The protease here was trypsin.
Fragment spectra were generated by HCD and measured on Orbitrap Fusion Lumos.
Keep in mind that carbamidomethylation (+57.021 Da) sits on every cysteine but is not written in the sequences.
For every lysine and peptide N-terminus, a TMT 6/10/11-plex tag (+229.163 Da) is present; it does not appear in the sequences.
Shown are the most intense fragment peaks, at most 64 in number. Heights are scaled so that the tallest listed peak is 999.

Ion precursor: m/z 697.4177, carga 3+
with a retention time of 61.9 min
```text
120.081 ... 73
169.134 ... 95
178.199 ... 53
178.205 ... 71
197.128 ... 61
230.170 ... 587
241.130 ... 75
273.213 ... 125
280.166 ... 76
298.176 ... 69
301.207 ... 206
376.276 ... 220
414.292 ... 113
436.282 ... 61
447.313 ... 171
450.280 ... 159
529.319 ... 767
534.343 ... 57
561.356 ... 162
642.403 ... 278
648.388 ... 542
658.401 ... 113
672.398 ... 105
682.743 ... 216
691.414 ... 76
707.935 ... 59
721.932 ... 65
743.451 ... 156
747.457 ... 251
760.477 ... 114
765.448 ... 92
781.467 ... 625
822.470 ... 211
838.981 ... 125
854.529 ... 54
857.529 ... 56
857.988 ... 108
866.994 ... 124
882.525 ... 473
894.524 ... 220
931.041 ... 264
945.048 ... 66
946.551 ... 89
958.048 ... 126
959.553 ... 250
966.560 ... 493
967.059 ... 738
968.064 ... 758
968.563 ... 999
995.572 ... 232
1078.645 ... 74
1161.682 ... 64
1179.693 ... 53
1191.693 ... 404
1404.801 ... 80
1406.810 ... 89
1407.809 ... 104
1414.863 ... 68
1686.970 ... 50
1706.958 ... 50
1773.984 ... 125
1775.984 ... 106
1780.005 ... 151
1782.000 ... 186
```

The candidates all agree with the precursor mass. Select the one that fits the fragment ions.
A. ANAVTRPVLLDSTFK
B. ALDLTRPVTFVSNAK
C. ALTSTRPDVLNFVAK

Candidate B, ALDLTRPVTFVSNAK. The b and y ion matches total 3 for A, 21 for B and 7 for C.

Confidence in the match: 99%
Peak labels: 376.28 [y1 +K] | 447.31 [y2 +A] | 561.36 [y3 +N] | 648.39 [y4 +S] | 747.46 [y5 +V] | 894.52 [y6 +F] | 995.57 [y7 +T] | 1191.69 [y9 +PV] | 781.47 [y12^2+ +LTR] | 838.98 [y13^2+ +D] | 301.21 [b1 +A] | 414.29 [b2 +L] | 529.32 [b3 +D] | 642.40 [b4 +L] | 743.45 [b5 +T] | 450.28 [b6^2+ +R] | 672.40 [b10^2+] | 721.93 [b11^2+ +V] | 765.45 [b12^2+ +S] | 822.47 [b13^2+ +N] | 857.99 [b14^2+ +A] | 882.53 [b6-NH3] | 1078.65 [b8-NH3] | 1179.69 [b9-NH3] | 273.21 [a1] | 691.41 [precursor-H2O^3+] | 169.13 [internal PV-CO] | 197.13 [internal PV] | 280.17 [internal PVT-H2O] | 298.18 [internal PVT] | 120.08 [immonium F] | 230.17 [tag ion]